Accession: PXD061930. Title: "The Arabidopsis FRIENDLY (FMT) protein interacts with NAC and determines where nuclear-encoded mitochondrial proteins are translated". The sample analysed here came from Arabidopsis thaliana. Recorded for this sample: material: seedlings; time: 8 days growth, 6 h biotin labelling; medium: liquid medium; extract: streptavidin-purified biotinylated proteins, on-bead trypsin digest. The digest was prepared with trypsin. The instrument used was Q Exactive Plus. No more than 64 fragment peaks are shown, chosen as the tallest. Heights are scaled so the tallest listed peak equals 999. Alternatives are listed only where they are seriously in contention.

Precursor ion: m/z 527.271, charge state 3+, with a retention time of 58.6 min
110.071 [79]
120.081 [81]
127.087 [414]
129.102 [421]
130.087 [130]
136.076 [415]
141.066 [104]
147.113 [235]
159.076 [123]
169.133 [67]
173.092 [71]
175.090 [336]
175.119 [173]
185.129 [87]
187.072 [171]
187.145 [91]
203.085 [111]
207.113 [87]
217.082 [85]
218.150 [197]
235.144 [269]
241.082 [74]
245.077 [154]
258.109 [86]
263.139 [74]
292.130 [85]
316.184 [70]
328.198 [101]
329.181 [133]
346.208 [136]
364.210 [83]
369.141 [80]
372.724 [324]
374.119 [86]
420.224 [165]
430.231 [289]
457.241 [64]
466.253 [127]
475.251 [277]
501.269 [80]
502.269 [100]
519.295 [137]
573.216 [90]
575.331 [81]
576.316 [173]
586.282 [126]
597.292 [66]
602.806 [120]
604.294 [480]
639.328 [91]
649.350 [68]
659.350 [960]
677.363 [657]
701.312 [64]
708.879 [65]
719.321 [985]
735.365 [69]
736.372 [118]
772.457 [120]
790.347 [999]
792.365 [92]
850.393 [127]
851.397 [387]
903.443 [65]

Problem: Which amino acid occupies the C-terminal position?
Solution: Lysine [K].

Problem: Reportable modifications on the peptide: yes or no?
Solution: No, none to report.

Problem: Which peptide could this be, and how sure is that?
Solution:
  KYQVGTIADEEQAK, probability 0.99

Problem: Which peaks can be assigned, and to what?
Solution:
* 129.102 = y1-H2O+
* 130.087 = y1-NH3+
* 136.076 = Imm-Y
* 141.066 = internal GT-H2O
* 147.113 = y1+
* 159.076 = internal GT
* 185.129 = internal IA
* 187.072 = internal AD
* 217.082 = internal DE-CO
* 218.150 = y2+
* 245.077 = internal DE
* 258.109 = internal EQ
* 292.130 = internal YQ
* 328.198 = y3-H2O+
* 329.181 = y3-NH3+
* 346.208 = y3+
* 374.119 = internal DEE
* 420.224 = b3+
* 457.241 = y4-H2O+
* 475.251 = y4+
* 502.269 = b4-NH3+
* 519.295 = b4+
* 576.316 = b5+
* 586.282 = y5-H2O+
* 604.294 = y5+
* 659.350 = b6-H2O+
* 677.363 = b6+
* 701.312 = y6-H2O+
* 719.321 = y6+
* 903.443 = y8+
Probable second peptide in the scan: AMDSFAPGEK, 2+, precursor 526.74. Ions: b2+ 203.085, y4+ 430.231, y5+ 501.269, y7+ 735.365, y8+ 850.393